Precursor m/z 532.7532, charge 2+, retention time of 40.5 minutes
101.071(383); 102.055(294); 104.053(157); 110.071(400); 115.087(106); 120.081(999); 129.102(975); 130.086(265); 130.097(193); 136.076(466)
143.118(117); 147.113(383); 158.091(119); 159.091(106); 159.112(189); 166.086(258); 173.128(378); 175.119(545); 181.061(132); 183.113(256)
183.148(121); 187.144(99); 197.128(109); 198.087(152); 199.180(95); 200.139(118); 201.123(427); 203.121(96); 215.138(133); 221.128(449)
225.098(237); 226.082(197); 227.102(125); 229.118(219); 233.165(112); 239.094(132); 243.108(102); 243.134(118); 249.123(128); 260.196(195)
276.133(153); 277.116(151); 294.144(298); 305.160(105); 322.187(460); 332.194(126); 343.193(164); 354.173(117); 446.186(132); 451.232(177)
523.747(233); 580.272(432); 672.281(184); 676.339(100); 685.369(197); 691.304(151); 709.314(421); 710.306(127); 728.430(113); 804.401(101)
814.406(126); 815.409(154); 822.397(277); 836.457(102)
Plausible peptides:
* QNLEEEFR, probability 99%
Formula: C45H69N13O17
Mass error: -1.5 ppm
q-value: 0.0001
Protein: poly(A)-specific ribonuclease (Pop2, X2JCC3)
Protein positions: 31-38
Peak annotations:
a1 101.071
Imm-E 102.055
Imm-F 120.081
y1-NH3 158.091
y1 175.119
b2-H2O 225.098
b2-NH3 226.082
b2 243.108
y2-NH3 305.160
y2 322.187
y3 451.232
prec-H2O++ 523.747
y4 580.272
y5-H2O 691.304
y5 709.314
y6 822.397

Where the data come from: This sample is of Drosophila melanogaster origin. The protease here was trypsin. The instrument was Q Exactive, and the fragmentation method was HCD.